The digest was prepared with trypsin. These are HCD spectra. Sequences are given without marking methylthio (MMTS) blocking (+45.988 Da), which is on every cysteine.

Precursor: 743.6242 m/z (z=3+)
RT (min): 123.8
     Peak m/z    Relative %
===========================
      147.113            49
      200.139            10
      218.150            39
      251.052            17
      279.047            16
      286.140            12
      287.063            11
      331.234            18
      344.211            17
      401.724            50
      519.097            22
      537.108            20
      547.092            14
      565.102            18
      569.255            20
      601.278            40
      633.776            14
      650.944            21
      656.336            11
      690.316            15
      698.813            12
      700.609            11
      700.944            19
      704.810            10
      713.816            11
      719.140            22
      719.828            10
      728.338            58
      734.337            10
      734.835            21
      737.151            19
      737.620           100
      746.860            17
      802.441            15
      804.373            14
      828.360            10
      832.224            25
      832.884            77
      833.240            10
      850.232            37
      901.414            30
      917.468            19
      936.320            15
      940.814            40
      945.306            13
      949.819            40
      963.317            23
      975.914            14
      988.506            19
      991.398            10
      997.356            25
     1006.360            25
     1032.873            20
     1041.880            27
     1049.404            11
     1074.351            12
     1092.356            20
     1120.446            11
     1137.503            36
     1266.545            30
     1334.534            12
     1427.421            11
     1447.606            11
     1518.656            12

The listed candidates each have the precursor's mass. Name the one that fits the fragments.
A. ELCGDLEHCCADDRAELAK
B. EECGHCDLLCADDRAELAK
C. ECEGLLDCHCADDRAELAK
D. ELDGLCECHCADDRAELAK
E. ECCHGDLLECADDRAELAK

E, namely ECCHGDLLECADDRAELAK.

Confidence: 99%
Fragment matches: 737.620 = p-H2O(3+) | 832.884 = y15(2+) | 401.724 = y7(2+) | 147.113 = y1 | 940.814 = b16-H2O(2+) | 601.278 = y16(3+) | 949.819 = b16(2+) | 218.150 = y2 | 850.232 = b7 | 1137.503 = y10 | 1266.545 = y11 | 901.414 = y16(2+) | 1041.880 = b18(2+) | 1006.360 = b17(2+) | 997.356 = b17-H2O(2+) | 832.224 = b7-H2O | 963.317 = b8 | 719.140 = b6-H2O | 650.944 = y17(3+) | 537.108 = a4 | 1092.356 = b9 | 1032.873 = b18-H2O(2+) | 569.255 = y10(2+) | 737.151 = b6 | 988.506 = y9 | 917.468 = y8 | 700.944 = y18(3+) M+1 | 565.102 = b4 | 331.234 = y3 | 251.052 = a2 | 344.211 = y6(2+) | 746.860 = y13(2+) | 279.047 = b2 | 690.316 = y12(2+) | 802.441 = y7 | 975.914 = y17(2+) | 804.373 = y14(2+) | 547.092 = b4-H2O | 633.776 = y11(2+) | 945.306 = b8-H2O | 1074.351 = b9-H2O | 286.140 = internal GDL | 700.609 = y18(3+) | 287.063 = internal CH | 1427.421 = b12 | 200.139 = y2-H2O